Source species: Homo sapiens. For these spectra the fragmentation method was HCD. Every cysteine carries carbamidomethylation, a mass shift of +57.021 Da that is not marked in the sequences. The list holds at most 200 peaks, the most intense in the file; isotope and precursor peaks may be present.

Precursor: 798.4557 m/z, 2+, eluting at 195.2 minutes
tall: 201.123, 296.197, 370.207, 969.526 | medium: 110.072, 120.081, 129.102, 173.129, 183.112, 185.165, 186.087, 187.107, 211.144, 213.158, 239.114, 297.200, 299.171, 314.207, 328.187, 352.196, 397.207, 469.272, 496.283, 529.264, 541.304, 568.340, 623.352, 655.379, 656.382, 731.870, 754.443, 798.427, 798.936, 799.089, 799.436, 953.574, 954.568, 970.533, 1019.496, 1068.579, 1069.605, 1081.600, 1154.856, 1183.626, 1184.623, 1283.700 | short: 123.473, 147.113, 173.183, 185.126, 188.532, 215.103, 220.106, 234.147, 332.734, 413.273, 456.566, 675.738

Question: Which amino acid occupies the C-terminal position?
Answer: L/I, that is, leucine or isoleucine.

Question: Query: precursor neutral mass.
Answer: 1594.897 Da, i.e. (m/z − 1.00728) × 2.

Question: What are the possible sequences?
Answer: LSLVDVSQVSVVHTL (high, 99%)

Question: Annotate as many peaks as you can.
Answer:
110.072 → imm(H)
173.129 → a2
183.112 → b2-H2O
185.165 → int LV-CO
187.107 → int VS
201.123 → b2
213.158 → int LV
215.103 → int VD
239.114 → int HT
296.197 → b3-H2O
297.200 → b3-H2O 13C
314.207 → b3
328.187 → int LVD
352.196 → y3-H2O
370.207 → y3
413.273 → b4
469.272 → y4
568.340 → y5
655.379 → y6
656.382 → y6 13C
754.443 → y7
969.526 → y9
970.533 → y9 13C
1068.579 → y10
1183.626 → y11
1184.623 → y11 13C

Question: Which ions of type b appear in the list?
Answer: b2, b3 and b4.